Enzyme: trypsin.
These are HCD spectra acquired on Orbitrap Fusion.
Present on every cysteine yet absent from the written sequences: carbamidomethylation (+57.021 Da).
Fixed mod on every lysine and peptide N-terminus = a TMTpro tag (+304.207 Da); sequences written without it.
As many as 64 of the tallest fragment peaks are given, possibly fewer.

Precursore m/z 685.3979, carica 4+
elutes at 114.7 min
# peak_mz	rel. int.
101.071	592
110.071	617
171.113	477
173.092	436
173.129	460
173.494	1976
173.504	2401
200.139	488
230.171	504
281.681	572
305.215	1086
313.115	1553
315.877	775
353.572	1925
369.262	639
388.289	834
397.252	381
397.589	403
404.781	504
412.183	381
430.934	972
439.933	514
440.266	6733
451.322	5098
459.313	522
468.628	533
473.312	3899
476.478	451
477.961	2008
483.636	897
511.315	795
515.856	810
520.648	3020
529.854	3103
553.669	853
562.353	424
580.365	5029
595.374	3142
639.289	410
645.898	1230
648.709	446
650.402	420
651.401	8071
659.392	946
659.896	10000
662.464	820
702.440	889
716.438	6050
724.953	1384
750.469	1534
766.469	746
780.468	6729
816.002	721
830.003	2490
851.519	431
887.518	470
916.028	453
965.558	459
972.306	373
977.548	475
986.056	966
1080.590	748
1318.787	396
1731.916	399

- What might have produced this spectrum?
  KAHLMEIQVN[+0.9840]GGTVAEK
How sure: confident

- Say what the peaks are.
  101.071 imm(Q) | 110.071 imm(H) | 171.113 int(VA) | 281.681 y2-H2O(2+) | 305.215 intact tag | 315.877 b3(3+) | 353.572 b4(3+) | 369.262 b1(2+) | 397.252 b5(3+) | 397.589 b5(3+) iso1 | 404.781 b2(2+) | 440.266 b6(3+) | 451.322 y1 | 473.312 b3(2+) | 477.961 b7(3+) | 520.648 b8(3+) | 529.854 b4(2+) | 553.669 b9(3+) | 562.353 y2-H2O | 580.365 y2 | 595.374 b5(2+) | 651.401 y3 | 659.896 b6(2+) | 716.438 b7(2+) | 750.469 y4 | 780.468 b8(2+) | 830.003 b9(2+) | 851.519 y5 | 887.518 b10(2+) | 916.028 b11(2+) | 965.558 y7 | 986.056 b13-H2O(2+) | 1080.590 y8 | 1318.787 b6

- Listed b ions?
  b1, b2, b3, b4, b5, b6, b7, b8, b9, b10 and b11.

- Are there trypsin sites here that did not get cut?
  1 in total, after K1.

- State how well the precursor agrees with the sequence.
  The m/z should be 685.3977 in theory, so the error is +0.2 ppm.

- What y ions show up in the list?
  y1, y2, y3, y4, y5, y7 and y8.